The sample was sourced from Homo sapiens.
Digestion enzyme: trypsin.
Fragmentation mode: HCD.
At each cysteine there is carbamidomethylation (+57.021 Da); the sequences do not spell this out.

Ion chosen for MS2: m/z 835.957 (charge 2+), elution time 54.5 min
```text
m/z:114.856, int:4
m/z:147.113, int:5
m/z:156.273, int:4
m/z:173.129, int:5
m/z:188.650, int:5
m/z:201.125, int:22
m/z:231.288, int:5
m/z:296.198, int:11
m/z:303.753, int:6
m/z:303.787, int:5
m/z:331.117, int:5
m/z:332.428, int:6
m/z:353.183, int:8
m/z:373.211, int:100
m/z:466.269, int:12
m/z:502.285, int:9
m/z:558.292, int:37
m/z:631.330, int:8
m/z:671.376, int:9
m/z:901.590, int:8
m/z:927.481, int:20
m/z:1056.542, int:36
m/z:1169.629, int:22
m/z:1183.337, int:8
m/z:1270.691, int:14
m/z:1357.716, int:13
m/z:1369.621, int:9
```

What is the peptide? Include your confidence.
ISLSTLQ[Deamidated]QQLGQPEK
Match probability: 0.90

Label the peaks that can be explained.
147.113 y1, 373.211 y3, 558.292 y5, 671.376 y6, 927.481 y8, 1056.542 y9, 1169.629 y10, 1270.691 y11, 1357.716 y12, 201.125 b2, 502.285 b5, 296.198 b3-H2O, 173.129 a2

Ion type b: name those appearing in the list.
b2 and b5.

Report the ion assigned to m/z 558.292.
The peak at m/z 558.292 belongs to y5, i.e. the last 5 residues (GQPEK), charge 1+.

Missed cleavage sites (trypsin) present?
Missed cleavages: none.

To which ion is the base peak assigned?
m/z 373.211 is identified as y3, representing the last 3 residues (PEK), charge 1+.